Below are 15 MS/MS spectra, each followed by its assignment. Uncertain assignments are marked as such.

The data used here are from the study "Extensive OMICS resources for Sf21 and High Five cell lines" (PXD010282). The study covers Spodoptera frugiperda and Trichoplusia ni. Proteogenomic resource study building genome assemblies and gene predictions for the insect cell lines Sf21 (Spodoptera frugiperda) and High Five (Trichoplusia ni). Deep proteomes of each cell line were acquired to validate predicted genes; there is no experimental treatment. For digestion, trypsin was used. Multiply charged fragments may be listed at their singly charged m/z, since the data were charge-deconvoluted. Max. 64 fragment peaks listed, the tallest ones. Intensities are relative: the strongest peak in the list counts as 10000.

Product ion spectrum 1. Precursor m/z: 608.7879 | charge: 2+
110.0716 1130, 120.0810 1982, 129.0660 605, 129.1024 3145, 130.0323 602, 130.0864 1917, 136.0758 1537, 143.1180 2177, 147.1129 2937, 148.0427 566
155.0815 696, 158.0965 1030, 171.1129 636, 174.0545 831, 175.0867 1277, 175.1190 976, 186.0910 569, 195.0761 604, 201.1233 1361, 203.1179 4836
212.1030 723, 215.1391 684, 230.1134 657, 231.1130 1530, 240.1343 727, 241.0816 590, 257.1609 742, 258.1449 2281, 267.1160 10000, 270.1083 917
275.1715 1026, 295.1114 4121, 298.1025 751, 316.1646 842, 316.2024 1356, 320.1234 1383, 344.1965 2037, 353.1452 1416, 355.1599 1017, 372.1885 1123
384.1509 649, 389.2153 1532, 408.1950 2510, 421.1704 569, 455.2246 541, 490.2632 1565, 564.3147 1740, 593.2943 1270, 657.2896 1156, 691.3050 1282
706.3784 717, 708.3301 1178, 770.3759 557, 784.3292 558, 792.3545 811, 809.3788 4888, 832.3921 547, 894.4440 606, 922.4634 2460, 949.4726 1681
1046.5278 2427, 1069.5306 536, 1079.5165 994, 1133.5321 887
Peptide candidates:
- M[Oxidation]FITW[Dioxidation]TNQK	90%
Elemental formula: C54H81N13O17S; Error: +1.5 ppm; Matched intensity: 55%
Fragment ions: 267.1160 is a2; 809.3788 is y6; 295.1114 is b2; 129.1024 is y1-H2O; 147.1129 is y1; 408.1950 is b3; 922.4634 is y7; 258.1449 is y2-NH3; 344.1965 is b3-CH4SO; 120.0810 is imm. F; 130.0864 is y1-NH3; 490.2632 is y4; 389.2153 is y3; 231.1130 is b2-CH4SO; 320.1234 is internal TW[Dioxidation]; 691.3050 is y5-NH3; 708.3301 is y5; 372.1885 is y3-NH3; 275.1715 is y2; 792.3545 is y6-NH3; 257.1609 is y2-H2O; 215.1391 is internal IT; 421.1704 is internal TW[Dioxidation]T; 1069.5306 is y8

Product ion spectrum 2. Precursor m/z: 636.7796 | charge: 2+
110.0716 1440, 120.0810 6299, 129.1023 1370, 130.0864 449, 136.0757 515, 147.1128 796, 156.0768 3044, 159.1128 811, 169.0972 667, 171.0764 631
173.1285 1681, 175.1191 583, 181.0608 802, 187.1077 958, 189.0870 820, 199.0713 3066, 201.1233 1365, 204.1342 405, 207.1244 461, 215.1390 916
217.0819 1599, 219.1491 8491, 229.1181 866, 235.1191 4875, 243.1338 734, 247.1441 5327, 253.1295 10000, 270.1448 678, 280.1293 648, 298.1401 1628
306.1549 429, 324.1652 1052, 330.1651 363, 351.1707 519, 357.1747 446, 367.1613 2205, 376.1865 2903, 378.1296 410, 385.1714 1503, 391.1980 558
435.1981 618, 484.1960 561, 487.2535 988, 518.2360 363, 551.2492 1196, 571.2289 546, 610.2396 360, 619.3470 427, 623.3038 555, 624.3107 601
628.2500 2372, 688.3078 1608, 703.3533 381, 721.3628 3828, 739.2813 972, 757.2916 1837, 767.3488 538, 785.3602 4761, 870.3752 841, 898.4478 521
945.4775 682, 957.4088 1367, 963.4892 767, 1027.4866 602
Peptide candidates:
- ESVSLEGSC[Carbamidomethyl]APH	99%
Elemental formula: C51H81N15O21S; Error: -0.4 ppm; Matched intensity: 39%
Fragment ions: 253.1295 is y2; 235.1191 is y2-H2O; 199.0713 is b2-H2O; 156.0768 is y1; 628.2500 is y6; 757.2916 is y7; 298.1401 is b3-H2O; 217.0819 is b2; 385.1714 is b4-H2O; 110.0716 is imm. H; 957.4088 is y9; 324.1652 is y3; 739.2813 is y7-H2O; 870.3752 is y8; 189.0870 is a2; 484.1960 is y4; 571.2289 is y5; 306.1549 is y3-H2O; 330.1651 is internal SLE; 610.2396 is y6-H2O

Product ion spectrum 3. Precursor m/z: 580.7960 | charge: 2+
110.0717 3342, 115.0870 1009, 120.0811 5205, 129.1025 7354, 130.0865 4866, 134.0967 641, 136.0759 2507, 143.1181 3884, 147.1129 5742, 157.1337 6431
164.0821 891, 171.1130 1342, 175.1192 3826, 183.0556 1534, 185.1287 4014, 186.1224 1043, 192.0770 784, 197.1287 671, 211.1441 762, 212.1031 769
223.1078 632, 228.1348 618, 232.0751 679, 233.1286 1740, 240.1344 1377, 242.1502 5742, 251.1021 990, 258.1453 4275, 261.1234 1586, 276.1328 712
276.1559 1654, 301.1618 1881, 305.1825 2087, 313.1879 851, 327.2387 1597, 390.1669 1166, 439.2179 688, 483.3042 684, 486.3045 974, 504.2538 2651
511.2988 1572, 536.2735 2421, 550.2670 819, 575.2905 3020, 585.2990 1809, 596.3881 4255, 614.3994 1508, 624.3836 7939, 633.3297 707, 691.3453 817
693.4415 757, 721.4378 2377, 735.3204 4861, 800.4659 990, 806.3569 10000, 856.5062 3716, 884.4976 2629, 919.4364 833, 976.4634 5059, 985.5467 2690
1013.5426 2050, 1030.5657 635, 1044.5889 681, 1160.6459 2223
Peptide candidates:
- ALGIAC[Carbamidomethyl]AGTGNR	99%
Elemental formula: C46H81N17O16S; Error: +0.6 ppm; Matched intensity: 32%; Source protein: 26S proteasome non-ATPase regulatory subunit 1 (LOC118267453, A0A2H1W0Q6); Residues: 658-669; Taxon: Spodoptera frugiperda
Fragment ions: 806.3569 is y8; 157.1337 is a2; 242.1502 is b3; 976.4634 is y10; 735.3204 is y7; 185.1287 is b2; 175.1192 is y1; 575.2905 is y6; 504.2538 is y5; 536.2735 is y11-H2O(2+); 919.4364 is y9

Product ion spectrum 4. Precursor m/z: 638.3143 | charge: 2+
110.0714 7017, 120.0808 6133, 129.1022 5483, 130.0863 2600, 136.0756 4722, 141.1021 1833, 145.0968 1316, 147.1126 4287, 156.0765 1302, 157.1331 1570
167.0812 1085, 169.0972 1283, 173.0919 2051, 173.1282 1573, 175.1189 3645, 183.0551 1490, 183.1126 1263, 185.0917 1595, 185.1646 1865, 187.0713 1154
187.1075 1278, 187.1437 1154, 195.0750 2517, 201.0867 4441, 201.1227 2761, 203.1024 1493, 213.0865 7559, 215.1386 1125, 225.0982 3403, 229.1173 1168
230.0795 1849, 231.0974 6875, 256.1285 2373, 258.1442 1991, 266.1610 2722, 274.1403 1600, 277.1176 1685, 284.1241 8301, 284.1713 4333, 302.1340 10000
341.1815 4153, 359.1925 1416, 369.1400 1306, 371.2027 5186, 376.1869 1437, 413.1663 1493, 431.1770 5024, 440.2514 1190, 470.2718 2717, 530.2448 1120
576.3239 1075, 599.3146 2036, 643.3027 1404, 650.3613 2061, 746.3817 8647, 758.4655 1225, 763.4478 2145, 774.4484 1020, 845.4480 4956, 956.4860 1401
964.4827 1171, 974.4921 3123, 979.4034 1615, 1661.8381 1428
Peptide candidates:
- [Formyl]-TTAEVFEVSHK	90%
Elemental formula: C56H86N14O20; Error: -0.2 ppm; Matched intensity: 69%
Fragment ions: 302.1340 is b3; 746.3817 is y6; 284.1241 is b3-H2O; 213.0865 is b2-H2O; 110.0714 is imm. H; 231.0974 is b2; 120.0808 is imm. F; 129.1022 is y1-H2O; 371.2027 is y3; 431.1770 is b4; 845.4480 is y7; 201.0867 is internal AE; 284.1713 is y2; 147.1126 is y1; 225.0982 is internal SH; 974.4921 is y8; 201.1227 is internal EV-CO; 266.1610 is y2-H2O; 470.2718 is y4; 130.0863 is y1-NH3; 173.0919 is internal TA; 599.3146 is y5; 277.1176 is internal FE; 274.1403 is a3; 203.1024 is a2; 413.1663 is b4-H2O; 376.1869 is internal EVF; 956.4860 is y8-H2O; 145.0968 is internal TA-CO; 169.0972 is internal VS-H2O; 187.1075 is internal VS; 229.1173 is internal EV; 530.2448 is b5

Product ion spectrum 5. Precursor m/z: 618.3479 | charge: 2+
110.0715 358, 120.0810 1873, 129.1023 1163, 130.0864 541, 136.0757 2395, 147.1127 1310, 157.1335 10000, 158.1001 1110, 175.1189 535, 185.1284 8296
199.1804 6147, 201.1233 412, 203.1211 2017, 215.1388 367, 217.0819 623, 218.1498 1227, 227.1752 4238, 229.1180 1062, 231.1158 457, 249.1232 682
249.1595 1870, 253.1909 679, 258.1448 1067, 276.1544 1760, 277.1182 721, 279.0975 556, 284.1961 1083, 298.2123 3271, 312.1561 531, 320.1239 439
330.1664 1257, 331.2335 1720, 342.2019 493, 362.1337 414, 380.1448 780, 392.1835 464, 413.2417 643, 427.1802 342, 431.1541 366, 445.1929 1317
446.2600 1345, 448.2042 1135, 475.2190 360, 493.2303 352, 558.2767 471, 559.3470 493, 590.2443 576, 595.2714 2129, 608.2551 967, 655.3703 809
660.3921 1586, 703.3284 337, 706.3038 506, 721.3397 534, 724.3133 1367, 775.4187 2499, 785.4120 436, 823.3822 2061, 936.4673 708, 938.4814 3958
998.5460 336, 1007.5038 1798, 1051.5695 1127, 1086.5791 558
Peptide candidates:
- LLAIVEFGDEK selected as M+2	90%
Elemental formula: C57H92N12O18; Matched intensity: 37%; Source protein: phosphoinositide 5-phosphatase (LOC118273109, A0A2H1VXR7); Residues: 40-50; Taxon: Spodoptera frugiperda
Fragment ions: 199.1804 is a2; 227.1752 is b2; 298.2123 is b3; 595.2714 is y5; 823.3822 is y7; 120.0810 is imm. F; 1007.5038 is y9; 276.1544 is y2; 724.3133 is y6; 147.1127 is y1; 129.1023 is y1-H2O; 448.2042 is y4; 284.1961 is internal AIV; 258.1448 is y2-H2O; 936.4673 is y8; 413.2417 is internal AIVE; 130.0864 is y1-NH3; 706.3038 is y6-H2O; 342.2019 is internal IVE; 320.1239 is internal FGD

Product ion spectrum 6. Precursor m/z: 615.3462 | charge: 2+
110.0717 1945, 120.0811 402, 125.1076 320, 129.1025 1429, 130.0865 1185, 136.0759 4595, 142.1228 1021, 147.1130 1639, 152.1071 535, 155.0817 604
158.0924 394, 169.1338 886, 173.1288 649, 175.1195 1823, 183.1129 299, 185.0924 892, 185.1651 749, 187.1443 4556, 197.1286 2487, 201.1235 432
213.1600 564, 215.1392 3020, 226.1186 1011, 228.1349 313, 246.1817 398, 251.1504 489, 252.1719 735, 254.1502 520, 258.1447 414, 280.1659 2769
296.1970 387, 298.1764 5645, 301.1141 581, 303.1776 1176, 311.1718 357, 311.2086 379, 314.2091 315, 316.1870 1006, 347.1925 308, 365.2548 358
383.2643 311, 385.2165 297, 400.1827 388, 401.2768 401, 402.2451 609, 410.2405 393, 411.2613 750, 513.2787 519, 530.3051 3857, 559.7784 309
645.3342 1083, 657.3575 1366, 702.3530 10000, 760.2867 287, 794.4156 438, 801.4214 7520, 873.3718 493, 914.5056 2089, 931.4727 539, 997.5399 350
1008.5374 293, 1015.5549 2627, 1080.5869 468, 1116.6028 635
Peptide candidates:
- LTTLVGDQVGAR	99%
Elemental formula: C52H92N16O18; Error: +0.2 ppm; Matched intensity: 64%
Fragment ions: 702.3530 is y7; 801.4214 is y8; 298.1764 is b3-H2O; 187.1443 is a2; 530.3051 is y5; 215.1392 is b2; 1015.5549 is y10; 197.1286 is b2-H2O; 914.5056 is y9; 175.1195 is y1; 303.1776 is y3; 645.3342 is y6; 316.1870 is b3; 411.2613 is b4-H2O; 185.1651 is internal LV-CO; 1116.6028 is y11; 402.2451 is y4; 301.1141 is internal GDQ; 213.1600 is internal LV; 513.2787 is y5-NH3; 158.0924 is y1-NH3; 400.1827 is internal VGDQ; 296.1970 is internal TLV-H2O; 997.5399 is y10-H2O; 314.2091 is internal TLV; 228.1349 is internal QV; 385.2165 is y4-NH3

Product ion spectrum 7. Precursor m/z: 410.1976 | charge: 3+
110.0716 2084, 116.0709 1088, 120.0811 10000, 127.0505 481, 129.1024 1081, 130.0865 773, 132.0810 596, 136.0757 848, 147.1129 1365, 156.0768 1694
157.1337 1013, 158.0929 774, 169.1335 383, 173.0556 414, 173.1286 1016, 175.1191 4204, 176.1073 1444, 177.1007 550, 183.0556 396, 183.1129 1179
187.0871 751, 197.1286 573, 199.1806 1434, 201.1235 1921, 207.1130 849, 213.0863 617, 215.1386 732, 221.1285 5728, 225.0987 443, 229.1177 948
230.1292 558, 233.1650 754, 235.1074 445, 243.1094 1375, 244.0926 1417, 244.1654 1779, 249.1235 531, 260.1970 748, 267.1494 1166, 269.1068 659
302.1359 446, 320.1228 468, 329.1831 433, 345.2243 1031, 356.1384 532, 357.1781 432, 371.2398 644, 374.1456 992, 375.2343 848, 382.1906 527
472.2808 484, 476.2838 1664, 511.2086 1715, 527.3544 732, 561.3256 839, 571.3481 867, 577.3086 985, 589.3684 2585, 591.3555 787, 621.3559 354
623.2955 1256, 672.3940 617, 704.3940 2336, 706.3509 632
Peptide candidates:
- TFGDAIIHMSH	80%
Fragment ions: 120.0811 is imm. F; 221.1285 is a2; 110.0716 is imm. H; 511.2086 is y4; 156.0768 is y1; 244.0926 is internal GDA; 243.1094 is y2; 374.1456 is y3; 356.1384 is y3-H2O; 249.1235 is b2; 382.1906 is internal IHM; 320.1228 is internal FGD; 225.0987 is y2-H2O; 357.1781 is internal GDAI

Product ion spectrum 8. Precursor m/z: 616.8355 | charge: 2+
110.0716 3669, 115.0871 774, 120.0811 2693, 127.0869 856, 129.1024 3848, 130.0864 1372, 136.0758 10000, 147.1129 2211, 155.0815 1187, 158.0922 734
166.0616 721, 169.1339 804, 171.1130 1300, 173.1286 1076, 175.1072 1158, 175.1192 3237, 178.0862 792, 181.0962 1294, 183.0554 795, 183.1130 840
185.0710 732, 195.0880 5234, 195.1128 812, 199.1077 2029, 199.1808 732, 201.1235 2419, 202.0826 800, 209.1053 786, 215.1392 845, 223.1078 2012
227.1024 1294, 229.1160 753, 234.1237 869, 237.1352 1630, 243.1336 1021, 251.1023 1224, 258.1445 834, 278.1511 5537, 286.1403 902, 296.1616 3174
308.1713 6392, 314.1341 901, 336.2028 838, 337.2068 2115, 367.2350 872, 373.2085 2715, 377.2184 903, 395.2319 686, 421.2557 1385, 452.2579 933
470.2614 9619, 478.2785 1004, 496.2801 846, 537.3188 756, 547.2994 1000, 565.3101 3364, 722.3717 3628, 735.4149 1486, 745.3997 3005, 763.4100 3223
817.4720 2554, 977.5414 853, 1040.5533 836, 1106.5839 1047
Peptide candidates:
- GHLLGSPTPPTVG	99%
Elemental formula: C55H89N15O17; Error: +0.3 ppm; Matched intensity: 45%
Fragment ions: 470.2614 is y5; 308.1713 is b3; 278.1511 is internal PTP-H2O; 195.0880 is b2; 110.0716 is imm. H; 565.3101 is b6; 763.4100 is b8; 296.1616 is internal PTP; 745.3997 is b8-H2O; 373.2085 is y4; 735.4149 is a8; 421.2557 is b4; 175.1072 is y2; 478.2785 is b5; 547.2994 is b6-H2O; 286.1403 is internal SPT; 1040.5533 is b11-H2O; 258.1445 is y3-H2O; 537.3188 is a6; 395.2319 is internal PPTV

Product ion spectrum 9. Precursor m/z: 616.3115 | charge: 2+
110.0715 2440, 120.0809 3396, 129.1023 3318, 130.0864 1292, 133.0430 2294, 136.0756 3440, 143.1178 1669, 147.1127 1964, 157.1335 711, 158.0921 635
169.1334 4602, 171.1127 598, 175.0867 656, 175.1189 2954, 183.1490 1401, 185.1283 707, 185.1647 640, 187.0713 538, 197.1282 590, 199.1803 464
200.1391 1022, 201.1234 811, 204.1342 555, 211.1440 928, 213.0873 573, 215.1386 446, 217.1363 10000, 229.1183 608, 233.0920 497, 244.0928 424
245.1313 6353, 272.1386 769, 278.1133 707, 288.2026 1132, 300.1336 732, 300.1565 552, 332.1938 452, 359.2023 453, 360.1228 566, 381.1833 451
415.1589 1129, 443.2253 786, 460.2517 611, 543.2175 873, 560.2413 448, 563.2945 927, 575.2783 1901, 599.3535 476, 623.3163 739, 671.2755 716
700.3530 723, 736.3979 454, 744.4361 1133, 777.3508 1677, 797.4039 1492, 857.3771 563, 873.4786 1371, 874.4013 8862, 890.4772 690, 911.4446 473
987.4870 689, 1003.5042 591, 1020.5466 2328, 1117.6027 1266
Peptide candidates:
- IMLPW[Oxidation]DQQGK	75%
Fragment ions: 217.1363 is a2; 874.4013 is y7; 245.1313 is b2; 129.1023 is y1-H2O; 147.1127 is y1; 575.2783 is y5; 777.3508 is y6; 130.0864 is y1-NH3; 415.1589 is internal PW[Oxidation]D; 543.2175 is internal PW[Oxidation]DQ; 443.2253 is y4-NH3; 671.2755 is internal PW[Oxidation]DQQ; 987.4870 is y8; 460.2517 is y4; 857.3771 is y7-NH3; 204.1342 is y2; 332.1938 is y3

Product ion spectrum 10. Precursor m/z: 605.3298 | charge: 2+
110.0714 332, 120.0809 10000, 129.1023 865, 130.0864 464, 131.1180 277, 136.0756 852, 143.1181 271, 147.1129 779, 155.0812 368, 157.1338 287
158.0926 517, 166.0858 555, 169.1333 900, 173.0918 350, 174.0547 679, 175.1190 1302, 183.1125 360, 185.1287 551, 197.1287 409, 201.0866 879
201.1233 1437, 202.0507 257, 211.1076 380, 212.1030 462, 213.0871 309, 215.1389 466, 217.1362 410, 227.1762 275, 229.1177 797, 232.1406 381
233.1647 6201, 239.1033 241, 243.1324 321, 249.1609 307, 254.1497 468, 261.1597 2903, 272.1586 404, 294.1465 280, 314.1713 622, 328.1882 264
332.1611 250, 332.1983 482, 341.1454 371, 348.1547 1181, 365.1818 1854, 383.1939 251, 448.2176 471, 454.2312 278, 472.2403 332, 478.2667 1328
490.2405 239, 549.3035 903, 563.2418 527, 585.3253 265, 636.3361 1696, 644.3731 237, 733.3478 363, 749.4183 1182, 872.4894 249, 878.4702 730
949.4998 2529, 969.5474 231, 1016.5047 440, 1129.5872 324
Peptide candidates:
- FLAELSALW[Dioxidation]K	90%
Elemental formula: C58H88N12O16; Error: +0.8 ppm; Matched intensity: 72%
Fragment ions: 120.0809 is imm. F; 233.1647 is a2; 261.1597 is b2; 949.4998 is y8; 365.1818 is y2; 636.3361 is y5; 201.1233 is internal LS; 478.2667 is y3; 749.4183 is y6; 348.1547 is y2-NH3; 549.3035 is y4; 201.0866 is internal AE; 129.1023 is y1-H2O; 147.1129 is y1; 878.4702 is y7; 314.1713 is internal LAE; 185.1287 is internal LA; 332.1983 is b3; 254.1497 is internal LSA-H2O; 215.1389 is internal EL-CO; 130.0864 is y1-NH3; 272.1586 is internal LSA; 183.1125 is internal LS-H2O; 173.0918 is internal AE-CO; 243.1324 is internal EL; 157.1338 is internal LA-CO; 332.1611 is internal LW[Dioxidation]

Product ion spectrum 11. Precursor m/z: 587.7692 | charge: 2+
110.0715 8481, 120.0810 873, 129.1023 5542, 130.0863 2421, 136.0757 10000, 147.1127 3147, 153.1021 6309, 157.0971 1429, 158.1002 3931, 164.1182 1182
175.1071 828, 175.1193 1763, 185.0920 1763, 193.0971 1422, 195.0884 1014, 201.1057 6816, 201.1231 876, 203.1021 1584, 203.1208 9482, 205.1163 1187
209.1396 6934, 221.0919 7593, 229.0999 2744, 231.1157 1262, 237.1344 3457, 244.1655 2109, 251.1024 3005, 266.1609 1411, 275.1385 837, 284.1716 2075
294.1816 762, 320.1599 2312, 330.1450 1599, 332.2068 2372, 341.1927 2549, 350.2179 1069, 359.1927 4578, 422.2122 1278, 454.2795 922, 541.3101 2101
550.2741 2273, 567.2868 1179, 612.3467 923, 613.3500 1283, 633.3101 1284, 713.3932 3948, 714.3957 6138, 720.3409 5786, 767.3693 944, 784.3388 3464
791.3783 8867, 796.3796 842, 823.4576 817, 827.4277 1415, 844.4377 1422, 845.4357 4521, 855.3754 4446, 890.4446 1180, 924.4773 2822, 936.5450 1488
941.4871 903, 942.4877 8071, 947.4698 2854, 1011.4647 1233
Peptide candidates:
- YGVASM[Oxidation]QGW[Trp->Kynurenin]R	90%
Elemental formula: C50H75N15O16S; Error: +0.1 ppm; Matched intensity: 29%
Fragment ions: 136.0757 is imm. Y; 791.3783 is y7-CH4SO; 221.0919 is b2; 720.3409 is y6-CH4SO; 855.3754 is y7; 784.3388 is y6; 947.4698 is y9-CH4SO; 320.1599 is b3; 550.2741 is y4; 175.1193 is y1; 193.0971 is a2; 633.3101 is y5-CH4SO; 422.2122 is y3; 1011.4647 is y9; 890.4446 is y8-CH4SO

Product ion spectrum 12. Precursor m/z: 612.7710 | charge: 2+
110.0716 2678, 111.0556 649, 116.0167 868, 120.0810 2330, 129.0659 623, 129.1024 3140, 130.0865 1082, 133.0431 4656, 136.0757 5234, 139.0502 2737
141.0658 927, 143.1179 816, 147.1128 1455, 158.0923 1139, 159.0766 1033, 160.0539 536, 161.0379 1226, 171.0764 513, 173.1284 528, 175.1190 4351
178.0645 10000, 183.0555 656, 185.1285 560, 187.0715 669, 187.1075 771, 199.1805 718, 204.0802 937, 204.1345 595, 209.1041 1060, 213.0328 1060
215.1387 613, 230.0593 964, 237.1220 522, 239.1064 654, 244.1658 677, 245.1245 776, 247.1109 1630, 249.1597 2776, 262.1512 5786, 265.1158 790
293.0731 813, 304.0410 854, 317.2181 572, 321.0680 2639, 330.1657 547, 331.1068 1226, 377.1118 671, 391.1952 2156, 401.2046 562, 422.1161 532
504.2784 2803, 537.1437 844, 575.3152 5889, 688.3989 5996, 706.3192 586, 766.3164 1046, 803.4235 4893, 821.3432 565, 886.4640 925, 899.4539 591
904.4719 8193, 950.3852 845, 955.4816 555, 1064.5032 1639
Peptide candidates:
- C[Carbamidomethyl]C[Carbamidomethyl]TDLALESR	99%
Elemental formula: C47H81N15O19S2; Error: -0.0 ppm; Matched intensity: 49%
Fragment ions: 904.4719 is y8; 688.3989 is y6; 575.3152 is y5; 262.1512 is y2; 803.4235 is y7; 133.0431 is a1; 175.1190 is y1; 504.2784 is y4; 321.0680 is b2; 391.1952 is y3; 1064.5032 is y9; 158.0923 is y1-NH3; 886.4640 is y8-H2O; 537.1437 is b4; 293.0731 is a2; 245.1245 is y2-NH3; 377.1118 is internal C[Carbamidomethyl]TD; 401.2046 is internal TDLA; 185.1285 is internal LA; 330.1657 is internal TDL; 422.1161 is b3

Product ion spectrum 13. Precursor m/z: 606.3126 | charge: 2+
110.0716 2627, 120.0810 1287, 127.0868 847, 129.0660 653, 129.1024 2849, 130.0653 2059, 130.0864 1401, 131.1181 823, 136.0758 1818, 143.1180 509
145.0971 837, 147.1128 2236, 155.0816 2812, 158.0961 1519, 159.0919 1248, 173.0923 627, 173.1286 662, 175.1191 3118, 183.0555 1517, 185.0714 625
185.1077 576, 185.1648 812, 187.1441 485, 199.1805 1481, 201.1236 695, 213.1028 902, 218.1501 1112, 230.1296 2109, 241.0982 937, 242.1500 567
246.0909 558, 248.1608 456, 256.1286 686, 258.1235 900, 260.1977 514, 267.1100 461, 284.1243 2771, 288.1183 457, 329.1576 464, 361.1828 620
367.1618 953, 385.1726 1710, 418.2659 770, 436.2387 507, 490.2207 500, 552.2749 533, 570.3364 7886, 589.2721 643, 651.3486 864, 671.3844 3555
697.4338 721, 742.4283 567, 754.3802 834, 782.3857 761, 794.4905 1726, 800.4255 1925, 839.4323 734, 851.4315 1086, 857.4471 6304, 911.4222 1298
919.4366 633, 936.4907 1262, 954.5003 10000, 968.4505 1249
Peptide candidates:
- WAPGETPAQVR	99%
Elemental formula: C54H82N16O16; Error: +1.0 ppm; Matched intensity: 50%
Fragment ions: 954.5003 is y9; 570.3364 is y5; 857.4471 is y8; 671.3844 is y6; 175.1191 is y1; 155.0816 is internal PG; 284.1243 is internal PGE; 230.1296 is a2; 800.4255 is y7; 385.1726 is internal PGET; 936.4907 is y9-H2O; 159.0919 is imm. W; 258.1235 is b2; 127.0868 is internal PG-CO; 839.4323 is y8-H2O; 288.1183 is internal GET

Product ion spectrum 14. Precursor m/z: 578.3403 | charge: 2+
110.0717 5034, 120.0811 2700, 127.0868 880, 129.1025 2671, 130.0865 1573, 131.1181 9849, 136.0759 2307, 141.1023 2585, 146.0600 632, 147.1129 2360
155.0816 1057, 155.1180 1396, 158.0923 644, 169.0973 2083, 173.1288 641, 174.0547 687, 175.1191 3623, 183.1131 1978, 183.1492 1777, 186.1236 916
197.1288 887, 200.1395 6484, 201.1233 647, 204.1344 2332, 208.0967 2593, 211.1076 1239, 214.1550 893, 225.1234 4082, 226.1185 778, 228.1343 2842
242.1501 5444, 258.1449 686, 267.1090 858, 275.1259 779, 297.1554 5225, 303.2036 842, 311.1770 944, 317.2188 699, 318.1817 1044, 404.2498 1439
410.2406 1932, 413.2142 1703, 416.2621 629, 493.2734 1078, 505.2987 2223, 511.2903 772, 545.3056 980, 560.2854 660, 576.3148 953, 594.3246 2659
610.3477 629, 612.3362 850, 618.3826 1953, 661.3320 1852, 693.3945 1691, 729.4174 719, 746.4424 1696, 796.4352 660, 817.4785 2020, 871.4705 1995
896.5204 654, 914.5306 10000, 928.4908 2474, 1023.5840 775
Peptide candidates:
- LQPAQLTTVGK	99%
Elemental formula: C51H90N14O16; Error: +0.1 ppm; Matched intensity: 40%
Fragment ions: 914.5306 is y9; 242.1501 is b2; 297.1554 is internal QPA; 225.1234 is b2-NH3; 129.1025 is y1-H2O; 147.1129 is y1; 204.1344 is y2; 505.2987 is y5; 817.4785 is y8; 618.3826 is y6; 410.2406 is b4; 746.4424 is y7; 130.0865 is y1-NH3; 404.2498 is y4; 186.1236 is y2-H2O; 214.1550 is a2; 612.3362 is internal PAQLTT; 303.2036 is y3; 511.2903 is internal PAQLT; 729.4174 is y7-NH3; 258.1449 is internal TVG; 896.5204 is y9-H2O

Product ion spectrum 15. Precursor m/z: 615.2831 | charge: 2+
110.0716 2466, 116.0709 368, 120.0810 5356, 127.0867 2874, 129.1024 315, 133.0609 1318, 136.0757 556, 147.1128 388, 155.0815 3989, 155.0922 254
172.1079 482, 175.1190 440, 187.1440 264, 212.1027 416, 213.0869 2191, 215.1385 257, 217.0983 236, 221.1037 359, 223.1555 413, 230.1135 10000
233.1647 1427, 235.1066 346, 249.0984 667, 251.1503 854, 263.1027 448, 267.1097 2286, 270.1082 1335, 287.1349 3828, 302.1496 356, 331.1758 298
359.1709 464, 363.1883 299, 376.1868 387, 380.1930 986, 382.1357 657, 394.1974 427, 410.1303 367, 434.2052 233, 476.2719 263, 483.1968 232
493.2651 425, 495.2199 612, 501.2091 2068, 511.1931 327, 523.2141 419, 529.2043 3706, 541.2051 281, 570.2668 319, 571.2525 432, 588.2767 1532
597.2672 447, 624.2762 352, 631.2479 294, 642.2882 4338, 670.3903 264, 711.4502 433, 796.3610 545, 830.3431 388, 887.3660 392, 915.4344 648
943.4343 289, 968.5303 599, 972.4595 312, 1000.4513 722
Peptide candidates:
- FDEHLPGFGPN	99%
Elemental formula: C57H76N14O17; Error: +0.3 ppm; Matched intensity: 83%; Source protein: ADP-dependent glucokinase (LOC118267510, A0A2H1VZG5); Residues: 229-239; Taxon: Spodoptera frugiperda
Fragment ions: 230.1135 is y2; 120.0810 is imm. F; 642.2882 is b5; 155.0815 is internal PG; 287.1349 is y3; 529.2043 is b4; 127.0867 is internal PG-CO; 110.0716 is imm. H; 267.1097 is internal EH; 213.0869 is y2-NH3; 501.2091 is a4; 588.2767 is y6; 270.1082 is y3-NH3; 133.0609 is y1; 380.1930 is internal EHL; 251.1503 is internal HL; 1000.4513 is b9; 249.0984 is internal EH-H2O; 382.1357 is internal DEH; 915.4344 is a8; 495.2199 is internal DEHL; 796.3610 is b7; 359.1709 is internal PGFG; 263.1027 is b2; 571.2525 is y6-NH3; 212.1027 is y2-H2O; 223.1555 is internal HL-CO; 302.1496 is internal PGF; 624.2762 is b5-H2O; 235.1066 is a2; 511.1931 is b4-H2O; 972.4595 is a9; 943.4343 is b8; 434.2052 is y4